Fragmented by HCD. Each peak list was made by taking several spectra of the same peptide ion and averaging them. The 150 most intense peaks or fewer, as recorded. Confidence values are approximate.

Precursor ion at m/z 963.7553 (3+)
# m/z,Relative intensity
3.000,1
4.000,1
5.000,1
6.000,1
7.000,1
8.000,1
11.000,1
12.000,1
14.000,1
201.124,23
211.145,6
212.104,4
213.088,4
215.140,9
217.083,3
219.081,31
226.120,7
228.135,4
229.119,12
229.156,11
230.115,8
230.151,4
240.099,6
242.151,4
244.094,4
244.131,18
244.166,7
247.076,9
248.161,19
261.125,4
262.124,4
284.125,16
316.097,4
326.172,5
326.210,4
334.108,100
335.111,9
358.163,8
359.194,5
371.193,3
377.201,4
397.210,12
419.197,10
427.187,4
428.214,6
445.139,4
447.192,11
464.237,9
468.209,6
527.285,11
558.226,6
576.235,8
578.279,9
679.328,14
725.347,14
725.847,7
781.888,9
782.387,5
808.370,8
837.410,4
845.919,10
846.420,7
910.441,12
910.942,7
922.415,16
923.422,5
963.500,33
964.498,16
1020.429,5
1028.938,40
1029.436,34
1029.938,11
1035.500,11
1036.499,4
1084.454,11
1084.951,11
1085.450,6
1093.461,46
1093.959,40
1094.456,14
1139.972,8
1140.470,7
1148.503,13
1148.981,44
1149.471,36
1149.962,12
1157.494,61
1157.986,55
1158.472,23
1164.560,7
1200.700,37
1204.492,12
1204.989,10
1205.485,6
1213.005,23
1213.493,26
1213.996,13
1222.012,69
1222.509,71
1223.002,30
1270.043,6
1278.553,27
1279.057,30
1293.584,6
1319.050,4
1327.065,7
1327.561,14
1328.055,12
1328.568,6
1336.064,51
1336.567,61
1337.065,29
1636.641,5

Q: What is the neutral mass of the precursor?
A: With 1.00728 as the proton mass, (m/z − 1.00728) × 3 = 2888.244 Da.

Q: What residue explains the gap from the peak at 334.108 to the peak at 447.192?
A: The gap comes to 113.084. The residue that fits is leucine or isoleucine (L/I), residue mass 113.084.

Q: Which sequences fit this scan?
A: SMDLEQEC(nem)EHLREELNETNSETK
Reliability: 0.99

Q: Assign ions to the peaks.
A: int DL-CO = 201.12, int SE = 217.08, b2 = 219.08, int LN = 228.14, int DL = 229.12, y2-H2O = 230.15, int NE = 244.09, int MD = 247.08, y2 = 248.16, b3-H2O = 316.10, b3 = 334.11, b3 13C = 335.11, int DLE = 358.16, y3-H2O = 359.19, int LEQ = 371.19, y3 = 377.20, a4 = 419.20, b4 = 447.19, y4 = 464.24, b5-H2O = 558.23, b5 = 576.24, y5 = 578.28, y6 = 679.33, y12 2+ = 725.35, y12 2+ 13C = 725.85, y13 2+ = 781.89, y13 2+ 13C = 782.39, y7 = 808.37, y8 = 922.42, y8 13C = 923.42, y9 = 1035.50, y9 13C = 1036.50, y11 = 1293.58